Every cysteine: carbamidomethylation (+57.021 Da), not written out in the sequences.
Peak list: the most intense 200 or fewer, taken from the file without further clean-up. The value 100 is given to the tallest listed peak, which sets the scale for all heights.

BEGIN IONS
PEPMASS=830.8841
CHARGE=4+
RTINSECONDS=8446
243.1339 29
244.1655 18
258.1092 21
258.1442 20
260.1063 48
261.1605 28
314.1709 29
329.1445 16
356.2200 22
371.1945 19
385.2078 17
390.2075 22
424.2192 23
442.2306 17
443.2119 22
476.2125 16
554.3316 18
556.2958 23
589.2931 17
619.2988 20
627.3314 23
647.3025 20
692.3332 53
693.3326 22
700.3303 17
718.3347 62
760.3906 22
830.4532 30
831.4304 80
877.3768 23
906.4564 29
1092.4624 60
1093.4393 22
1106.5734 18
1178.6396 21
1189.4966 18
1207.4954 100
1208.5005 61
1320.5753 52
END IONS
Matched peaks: y10 (1207.4954) | y10 isotope (1208.5005) | y9 (1092.4624) | y11 (1320.5753) | internal-AGM (260.1063) | b3 (314.1709) | y7 (877.3768) | b6 (627.3314) | b5 (556.2958) | b4 (443.2119) | internal-EAG (258.1092) | y2-18 (258.1442) | y5 (619.2988) | y10-18 (1189.4966)
ID: LAEELAELEQNEAGMMQLLDSQEEDLDEK, highly likely
Monoisotopic mass: 3319.4959 Da; Precursor error: +3.4 ppm; Cleavages seen: 9 of 28; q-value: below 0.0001; Source protein: Chromosome partition protein Smc (smc, A0AAX1K2Y6); Location: 832-860; Order taken from the database: L1-E3, E7-L18, S21-Q22, D25-K29

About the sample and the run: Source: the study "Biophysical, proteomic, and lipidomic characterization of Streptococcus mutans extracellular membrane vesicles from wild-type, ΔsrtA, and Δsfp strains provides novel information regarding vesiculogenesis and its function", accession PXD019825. Taxon: Streptococcus mutans serotype C. Conditions of this sample: material: cytoplasmic membrane; medium: Terleckyj defined medium; genotype: srtA deletion. Protein cleavage by trypsin. The instrument was Q Exactive HF.